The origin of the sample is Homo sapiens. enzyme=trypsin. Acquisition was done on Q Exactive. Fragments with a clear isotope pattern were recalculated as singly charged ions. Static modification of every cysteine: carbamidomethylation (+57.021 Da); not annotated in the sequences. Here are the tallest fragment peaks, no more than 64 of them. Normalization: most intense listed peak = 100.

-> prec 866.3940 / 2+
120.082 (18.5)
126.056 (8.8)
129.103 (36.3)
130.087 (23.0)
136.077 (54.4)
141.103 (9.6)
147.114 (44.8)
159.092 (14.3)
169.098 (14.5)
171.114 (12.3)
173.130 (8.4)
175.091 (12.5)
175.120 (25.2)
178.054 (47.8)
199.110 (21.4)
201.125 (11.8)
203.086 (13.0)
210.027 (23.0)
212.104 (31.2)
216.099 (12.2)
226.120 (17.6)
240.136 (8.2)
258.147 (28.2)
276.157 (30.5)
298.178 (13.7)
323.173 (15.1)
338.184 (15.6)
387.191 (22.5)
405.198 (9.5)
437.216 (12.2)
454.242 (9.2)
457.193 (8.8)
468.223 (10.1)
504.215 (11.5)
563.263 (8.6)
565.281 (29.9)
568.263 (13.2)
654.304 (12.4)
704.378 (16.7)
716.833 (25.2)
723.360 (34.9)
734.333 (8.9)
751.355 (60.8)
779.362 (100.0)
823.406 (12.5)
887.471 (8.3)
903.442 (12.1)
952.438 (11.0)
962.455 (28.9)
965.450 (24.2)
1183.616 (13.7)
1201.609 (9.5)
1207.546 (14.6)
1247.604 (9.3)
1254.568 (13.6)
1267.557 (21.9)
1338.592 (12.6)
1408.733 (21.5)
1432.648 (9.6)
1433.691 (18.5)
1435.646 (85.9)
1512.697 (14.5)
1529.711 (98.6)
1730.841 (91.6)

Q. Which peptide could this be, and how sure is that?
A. MAPPQNQWPNYEEK 99%

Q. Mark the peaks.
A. 147.114 -> y1+; 276.157 -> y2+; 405.198 -> y3+; 568.263 -> y4+; 779.362 -> y6+; 965.450 -> y7+; 1207.546 -> y9+; 1432.648 -> y11+; 716.833 -> y11++; 1529.711 -> y12+; 203.086 -> b2+; 129.103 -> y1-H2O+; 130.087 -> y1-NH3+; 258.147 -> y2-H2O+; 387.191 -> y3-H2O+; 1512.697 -> y12-NH3+; 175.091 -> a2+; 323.173 -> internal PPQ; 437.216 -> internal PPQN; 468.223 -> internal PQNQ; 504.215 -> internal PNYE; 565.281 -> internal PPQNQ; 654.304 -> internal PQNQW; 751.355 -> internal PPQNQW; 136.077 -> Y immonium; 159.092 -> W immonium

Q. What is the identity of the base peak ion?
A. m/z 779.362, ion y6+, the last 6 residues (PNYEEK), charge 1+.

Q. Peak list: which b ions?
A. b2.

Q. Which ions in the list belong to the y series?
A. y1, y2, y3, y4, y6, y7, y9, y11 and y12.